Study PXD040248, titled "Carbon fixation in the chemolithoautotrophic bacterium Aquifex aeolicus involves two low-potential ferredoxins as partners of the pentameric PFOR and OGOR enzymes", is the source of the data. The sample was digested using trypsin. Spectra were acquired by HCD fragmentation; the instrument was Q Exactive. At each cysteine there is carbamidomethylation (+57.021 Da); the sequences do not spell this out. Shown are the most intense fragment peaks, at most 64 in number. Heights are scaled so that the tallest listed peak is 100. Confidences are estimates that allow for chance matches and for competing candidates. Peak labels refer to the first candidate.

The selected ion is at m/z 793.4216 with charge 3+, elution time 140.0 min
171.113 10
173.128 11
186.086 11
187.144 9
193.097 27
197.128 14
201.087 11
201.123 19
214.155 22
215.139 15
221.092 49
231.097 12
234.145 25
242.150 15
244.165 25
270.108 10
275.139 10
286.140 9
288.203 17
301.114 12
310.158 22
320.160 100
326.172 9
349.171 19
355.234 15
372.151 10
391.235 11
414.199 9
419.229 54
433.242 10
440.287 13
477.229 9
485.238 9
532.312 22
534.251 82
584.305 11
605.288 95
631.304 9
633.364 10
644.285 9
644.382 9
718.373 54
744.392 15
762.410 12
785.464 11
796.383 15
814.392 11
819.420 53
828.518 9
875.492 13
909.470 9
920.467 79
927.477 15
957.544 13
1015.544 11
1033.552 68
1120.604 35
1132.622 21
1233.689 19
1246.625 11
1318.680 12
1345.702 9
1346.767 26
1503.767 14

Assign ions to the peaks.
171.11 = int IG, 186.09 = int GQ, 187.14 = int IT-28, 193.10 = a2, 197.13 = int IT-18, 215.14 = int IT, 221.09 = b2, 231.10 = int TE, 234.15 = y2, 242.15 = int LAG, 286.14 = int DAV, 301.11 = int GQD, 320.16 = b3, 349.17 = y3, 372.15 = int GQDA, 391.24 = a4, 414.20 = int IGQD, 419.23 = b4, 477.23 = y4, 532.31 = b5, 534.25 = y5, 605.29 = y6, 633.36 = b6, 718.37 = y7, 744.39 = b7-18, 762.41 = b7, 819.42 = y8, 875.49 = b8, 920.47 = y9, 1015.54 = y10-18, 1033.55 = y10, 1132.62 = y11, 1246.63 = b12, 1318.68 = y13, 1345.70 = b13, 1503.77 = y15

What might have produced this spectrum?
GYVVITEIGQDAVLTTLAGQDSK (confidence 99%)

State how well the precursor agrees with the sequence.
The theoretical value, m/z 793.4198, yields a relative error of +2.2 ppm.